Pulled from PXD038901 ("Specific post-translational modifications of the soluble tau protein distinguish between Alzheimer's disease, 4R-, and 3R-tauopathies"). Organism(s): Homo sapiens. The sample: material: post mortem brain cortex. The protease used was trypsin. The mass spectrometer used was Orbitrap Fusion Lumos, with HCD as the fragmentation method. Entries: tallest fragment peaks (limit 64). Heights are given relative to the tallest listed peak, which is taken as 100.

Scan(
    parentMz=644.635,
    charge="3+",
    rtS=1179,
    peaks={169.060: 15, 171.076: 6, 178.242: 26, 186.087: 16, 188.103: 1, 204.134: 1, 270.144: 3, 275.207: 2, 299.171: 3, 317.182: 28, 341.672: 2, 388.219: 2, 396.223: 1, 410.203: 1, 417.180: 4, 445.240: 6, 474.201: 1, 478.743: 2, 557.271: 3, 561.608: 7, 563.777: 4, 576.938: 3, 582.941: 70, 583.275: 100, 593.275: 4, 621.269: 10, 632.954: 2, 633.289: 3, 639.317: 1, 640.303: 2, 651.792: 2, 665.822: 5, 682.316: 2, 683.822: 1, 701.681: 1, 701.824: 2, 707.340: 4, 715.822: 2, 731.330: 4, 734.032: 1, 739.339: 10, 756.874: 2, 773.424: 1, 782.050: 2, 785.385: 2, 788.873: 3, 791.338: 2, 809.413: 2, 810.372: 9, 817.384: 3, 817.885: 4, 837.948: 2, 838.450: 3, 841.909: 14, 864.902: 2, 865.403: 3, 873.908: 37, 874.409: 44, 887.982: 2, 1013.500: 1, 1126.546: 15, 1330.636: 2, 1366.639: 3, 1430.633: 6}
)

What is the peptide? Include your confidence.
GQP[Oxidation]GVM[Oxidation]GFP[Oxidation]GPKGNDGAP[Oxidation]GK
Assignment confidence: 0.90

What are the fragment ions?
583.28: y18^3+ 13C, 582.94: y18^3+, 874.41: y18^2+ 13C, 873.91: y18^2+, 317.18: y3, 186.09: b2, 169.06: b2-17, 1126.55: y12, 841.91: y18-64^2+, 739.34: y15^2+, 621.27: int P[Oxidation]GVM[Oxidation]GF, 445.24: y5, 665.82: y14^2+, 563.78: y12^2+, 817.89: y17^2+ 13C, 417.18: int P[Oxidation]GVM[Oxidation], 731.33: y8, 707.34: y15-64^2+, 865.40: y18-17^2+, 817.38: y17^2+, 270.14: int P[Oxidation]GV, 299.17: y3-18, 788.87: y16^2+, 388.22: y4, 1330.64: y14, 478.74: y10^2+, 756.87: y16-64^2+, 785.39: y17-64^2+, 1013.50: y11, 474.20: int P[Oxidation]GVM[Oxidation]G, 204.13: y2, 396.22: int P[Oxidation]GPK